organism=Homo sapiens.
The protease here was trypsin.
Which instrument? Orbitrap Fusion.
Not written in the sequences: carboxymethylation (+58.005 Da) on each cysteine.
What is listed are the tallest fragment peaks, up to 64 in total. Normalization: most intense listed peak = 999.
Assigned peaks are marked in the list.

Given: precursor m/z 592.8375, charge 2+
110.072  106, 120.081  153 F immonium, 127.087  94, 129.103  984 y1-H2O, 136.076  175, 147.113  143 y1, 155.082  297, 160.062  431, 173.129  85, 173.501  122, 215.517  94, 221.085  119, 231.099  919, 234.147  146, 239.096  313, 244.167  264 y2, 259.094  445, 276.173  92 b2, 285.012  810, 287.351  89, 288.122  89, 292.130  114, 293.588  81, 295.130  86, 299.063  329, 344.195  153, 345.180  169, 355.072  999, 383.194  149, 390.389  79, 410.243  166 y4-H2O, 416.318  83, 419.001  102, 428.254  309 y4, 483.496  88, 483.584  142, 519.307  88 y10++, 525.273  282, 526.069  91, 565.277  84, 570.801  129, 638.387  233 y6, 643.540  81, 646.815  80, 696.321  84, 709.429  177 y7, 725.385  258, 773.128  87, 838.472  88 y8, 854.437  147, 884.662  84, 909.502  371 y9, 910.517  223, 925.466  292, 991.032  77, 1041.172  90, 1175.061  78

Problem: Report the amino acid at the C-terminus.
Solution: K, that is, lysine.

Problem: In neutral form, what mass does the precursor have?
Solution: It is 1183.660 Da, since (m/z − 1.00728) × 2 gives that value.

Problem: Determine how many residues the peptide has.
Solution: Length: 11 residues.

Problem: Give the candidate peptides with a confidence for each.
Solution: FKAEAPLPSPK
Estimated probability: 99%

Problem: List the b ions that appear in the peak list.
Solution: b2.